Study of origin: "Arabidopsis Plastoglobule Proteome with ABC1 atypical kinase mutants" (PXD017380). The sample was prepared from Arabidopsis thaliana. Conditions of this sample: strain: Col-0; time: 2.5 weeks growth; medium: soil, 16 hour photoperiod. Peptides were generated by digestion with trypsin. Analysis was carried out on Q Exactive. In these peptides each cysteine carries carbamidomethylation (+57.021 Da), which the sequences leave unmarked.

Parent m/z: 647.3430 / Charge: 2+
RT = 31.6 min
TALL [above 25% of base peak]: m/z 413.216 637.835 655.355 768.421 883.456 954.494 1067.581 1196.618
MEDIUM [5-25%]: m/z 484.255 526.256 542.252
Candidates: {"PEIADIIEHEK": 0.99}
PTMs: none | Elemental formula: C57H92N14O20 | Calculated mass: 1292.6612 Da | Precursor mass error: +7.9 ppm | Explained intensity: 85% | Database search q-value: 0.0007 | Neutral mass: 1292.671 Da | Specificity: one end was not made by the enzyme | Order taken from the database: H9-K11
Identified fragments: y3+ 413.216, y4+ 542.252, y6+ 768.421, y7+ 883.456, y8+ 954.494, y9+ 1067.581, y10+ 1196.618, b5+ 526.256